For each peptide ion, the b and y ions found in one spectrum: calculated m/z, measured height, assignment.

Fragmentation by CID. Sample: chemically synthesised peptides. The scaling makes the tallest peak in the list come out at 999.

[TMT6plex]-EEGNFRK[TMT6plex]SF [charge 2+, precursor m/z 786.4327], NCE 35
359.213(240) = b1+
457.276(20) = y5++
481.748(50) = b6++
488.255(340) = b2+
542.809(849) = y7++
545.277(40) = b3+
607.330(999) = y8++
610.376(310) = y3+
659.320(130) = b4+
660.377(260) = b7++
703.893(589) = b8++
766.477(90) = y4+
806.388(60) = b5+
913.546(120) = y5+
962.489(200) = b6+
1027.589(40) = y6+
1084.610(519) = y7+
1213.653(240) = y8+

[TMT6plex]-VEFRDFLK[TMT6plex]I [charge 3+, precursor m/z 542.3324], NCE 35
301.726(30) = y3++
329.239(60) = b1+
381.229(80) = b4++
432.773(20) = y5++
438.742(280) = b5++
458.281(450) = b2+
489.360(240) = y2+
510.824(80) = y6++
512.277(60) = b6++
568.819(20) = b7++
584.358(999) = y7++
602.444(80) = y3+
605.350(50) = b3+
648.879(30) = y8++
749.512(140) = y4+
864.539(60) = y5+
876.478(10) = b5+

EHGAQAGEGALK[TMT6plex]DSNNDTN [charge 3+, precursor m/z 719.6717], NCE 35
234.108(63) = y2+
267.109(25) = b2+
324.130(13) = b3+
349.135(38) = y3+
395.167(38) = b4+
419.178(25) = b9++
454.696(88) = b10++
463.178(51) = y4+
511.239(63) = b11++
523.226(63) = b5+
568.773(76) = y8++
577.221(101) = y5+
594.263(177) = b6+
625.315(215) = y9++
651.284(88) = b7+
660.833(190) = y10++
664.253(468) = y6+
689.344(999) = y11++
689.867(759) = b12++
747.381(468) = b13++
753.865(38) = y12++
779.280(190) = y7+
780.327(316) = b8+
782.376(354) = y13++
790.897(240) = b14++
817.895(215) = y14++
837.349(38) = b9+
847.918(304) = b15++
881.924(25) = y15++
904.940(266) = b16++
908.386(164) = b10+
945.953(25) = y17++
962.453(417) = b17++
1014.483(114) = y18++
1021.470(38) = b11+
1136.538(51) = y8+

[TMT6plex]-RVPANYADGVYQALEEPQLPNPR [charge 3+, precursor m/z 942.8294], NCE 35
386.215(33) = y3+
411.235(67) = y7++
465.772(33) = b6++
483.267(300) = y4+
485.340(67) = b2+
501.290(33) = b7++
558.804(733) = b8++
587.314(266) = b9++
596.352(100) = y5+
632.338(67) = y11++
636.849(67) = b10++
718.380(166) = b11++
724.410(67) = y6+
767.473(33) = b5+
777.899(133) = y13++
782.409(333) = b12++
817.928(866) = b13++
821.463(999) = y7+
827.433(33) = y14++
855.944(67) = y15++
874.470(733) = b14++
913.458(67) = y16++
930.536(133) = b6+
950.505(166) = y8+
1001.573(67) = b7+
1003.513(633) = b16++
1052.039(67) = b17++
1079.548(433) = y9+
1116.068(133) = b18++
1116.600(300) = b8+
1172.610(500) = b19++
1173.621(100) = b9+
1192.632(233) = y10+
1221.137(33) = b20++
1263.669(200) = y11+
1272.690(100) = b10+
1278.158(133) = b21++
1326.685(67) = b22++
1391.728(67) = y12+
1435.753(33) = b11+
1554.791(67) = y13+
1710.881(133) = y15+

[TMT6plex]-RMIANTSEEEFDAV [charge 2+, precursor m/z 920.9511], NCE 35
566.803(30) = b8++
630.396(20) = b3+
631.324(70) = b9++
695.845(150) = b10++
701.433(20) = b4+
769.380(80) = b11++
815.476(20) = b5+
826.893(999) = b12++
862.412(290) = b13++
1132.598(30) = b8+
1261.641(20) = b9+
1390.683(30) = b10+

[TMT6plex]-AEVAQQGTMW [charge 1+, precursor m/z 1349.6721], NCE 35
430.250(160) = b2+
529.318(210) = b3+
600.355(220) = b4+
728.414(410) = b5+
750.324(20) = y6+
821.361(10) = y7+
856.473(529) = b6+
913.494(260) = b7+
920.429(10) = y8+
1014.542(659) = b8+
1049.472(10) = y9+
1145.582(999) = b9+

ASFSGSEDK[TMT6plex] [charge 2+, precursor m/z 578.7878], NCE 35
306.145(50) = b3+
354.192(40) = y4++
376.276(460) = y1+
382.703(40) = y5++
393.177(190) = b4+
426.219(190) = y6++
450.198(110) = b5+
491.303(919) = y2+
499.753(999) = y7++
537.230(260) = b6+
543.269(280) = y8++
620.345(460) = y3+
666.273(200) = b7+
707.377(420) = y4+
764.399(599) = y5+
781.300(170) = b8+
851.431(390) = y6+
998.499(20) = y7+

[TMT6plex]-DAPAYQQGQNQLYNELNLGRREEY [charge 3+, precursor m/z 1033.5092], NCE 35
345.197(190) = b1+
416.234(160) = b2+
461.741(10) = y7++
513.287(40) = b3+
518.762(20) = y8++
575.304(80) = y9++
584.324(200) = b4+
596.267(50) = y4+
639.826(20) = y10++
696.847(40) = y11++
747.387(220) = b5+
752.369(10) = y5+
778.379(30) = y12++
809.390(20) = y6+
834.921(50) = y13++
875.446(220) = b6+
898.950(60) = y14++
922.474(30) = y7+
955.971(70) = y15++
1003.505(190) = b7+
1020.001(70) = y16++
1048.511(80) = y17++
1060.526(60) = b8+
1112.541(70) = y18++
1149.601(40) = y9+
1176.570(90) = y19++
1188.585(110) = b9+
1252.130(90) = b20++
1258.102(130) = y20++
1278.644(20) = y10+
1293.620(90) = y21++
1302.628(60) = b10+
1342.147(859) = y22++
1377.665(999) = y23++
1392.687(10) = y11+
1430.686(40) = b11+
1543.770(40) = b12+
1555.750(10) = y12+
1706.834(20) = b13+
1910.936(20) = y15+
1949.919(20) = b15+